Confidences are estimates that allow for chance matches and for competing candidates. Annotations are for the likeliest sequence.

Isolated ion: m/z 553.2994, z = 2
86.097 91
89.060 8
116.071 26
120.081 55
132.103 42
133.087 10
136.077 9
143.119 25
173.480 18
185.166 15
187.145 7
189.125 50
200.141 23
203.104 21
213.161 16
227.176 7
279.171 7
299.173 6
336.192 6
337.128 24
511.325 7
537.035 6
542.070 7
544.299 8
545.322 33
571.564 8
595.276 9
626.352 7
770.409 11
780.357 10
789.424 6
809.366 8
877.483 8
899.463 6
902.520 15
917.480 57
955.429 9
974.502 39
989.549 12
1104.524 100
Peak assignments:
132.10  y1
189.13  y2
336.19  y3
595.28  y6
780.36  y8
213.16  b2
511.33  b5
626.35  b6
770.41  b8
917.48  b9
974.50  b10
899.46  b9-H2O
185.17  a2
544.30  precursor-H2O²⁺
227.18  int(LL)
299.17  int(LGQ)
86.10  L/I immonium
120.08  F immonium
Top candidate: VLLGQDSGFGL
Confidence: 0.99
Not ruled out: none
PTMs: none
Elemental formula: C50H80N12O16
Theoretical neutral mass: 1104.5815 Da
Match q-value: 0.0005
Species: Homo sapiens
Precursor neutral mass: 1104.584 Da
Residues whose order the peaks leave open: V1-L2, G4-Q5, S7-G8

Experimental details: The analysed material came from Homo sapiens. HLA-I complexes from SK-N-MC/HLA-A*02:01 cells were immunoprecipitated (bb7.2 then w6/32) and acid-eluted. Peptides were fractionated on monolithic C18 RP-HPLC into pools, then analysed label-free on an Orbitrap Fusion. Conditions of this sample: run type: fraction series; strain: SK-N-MC expressing HLA-A*02:01; material: cells; health: Ewing sarcoma; treatment: untreated; extract: HLA class I peptides (bb7.2 immunoprecipitation); fraction: 9. These peptides were analyzed without prior protease digestion. Instrument | Orbitrap Fusion.